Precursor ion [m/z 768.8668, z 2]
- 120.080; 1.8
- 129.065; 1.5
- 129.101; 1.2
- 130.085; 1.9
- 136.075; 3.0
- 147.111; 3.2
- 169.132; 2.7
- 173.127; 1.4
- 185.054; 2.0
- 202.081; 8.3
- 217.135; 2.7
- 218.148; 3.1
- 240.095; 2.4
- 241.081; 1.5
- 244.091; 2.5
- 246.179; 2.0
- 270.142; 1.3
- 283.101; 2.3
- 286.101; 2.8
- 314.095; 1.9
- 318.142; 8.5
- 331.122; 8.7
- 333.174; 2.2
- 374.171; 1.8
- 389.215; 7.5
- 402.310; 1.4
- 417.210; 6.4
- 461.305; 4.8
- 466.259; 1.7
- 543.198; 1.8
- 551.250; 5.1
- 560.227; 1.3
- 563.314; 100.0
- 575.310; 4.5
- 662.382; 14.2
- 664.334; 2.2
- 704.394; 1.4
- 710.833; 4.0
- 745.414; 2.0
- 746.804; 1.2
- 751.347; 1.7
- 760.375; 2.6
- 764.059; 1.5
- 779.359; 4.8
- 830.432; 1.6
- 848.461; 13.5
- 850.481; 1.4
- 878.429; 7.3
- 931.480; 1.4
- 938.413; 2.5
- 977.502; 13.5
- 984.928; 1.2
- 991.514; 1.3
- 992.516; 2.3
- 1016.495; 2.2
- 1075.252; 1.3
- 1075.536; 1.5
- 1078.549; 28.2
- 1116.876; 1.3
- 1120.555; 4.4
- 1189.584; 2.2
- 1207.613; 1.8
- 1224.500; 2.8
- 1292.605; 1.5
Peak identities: y1 +K (147.111), y2 +V (246.179), y4 +GY (466.259), y5 +P (563.314), y6 +V (662.382), y7 +W (848.461), y8 +E (977.502), y9 +T (1078.549), b2 +SN (202.081), b3 +E (331.122), b5 +QT (560.227), y1-H2O (129.101), y1-NH3 (130.085), y10-NH3 (1189.584), b2-NH3 (185.054), b3-NH3 (314.095), b5-NH3 (543.198), internal NE (244.091), internal PGY (318.142), internal VPGY (417.210), imm(Y) (136.075)
Ranking:
1. SNEQTEWVPGYVK, almost certain
PTMs: none | Formula: C69H101N17O23 | Mass error: -4.3 ppm | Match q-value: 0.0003 | Observed mass: 1535.719 Da | Order not shown by the fragments: S1-N2, G10-Y11

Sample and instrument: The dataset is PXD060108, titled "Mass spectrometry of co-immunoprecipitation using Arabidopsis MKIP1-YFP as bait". Taxon: Arabidopsis thaliana. Sample conditions: strain: Col-0; extract: anti-YFP co-immunoprecipitate. Proteolytic enzyme: trypsin. Acquired on Q Exactive. Fragment m/z values are singly charged equivalents where a charge could be assigned, and as recorded otherwise.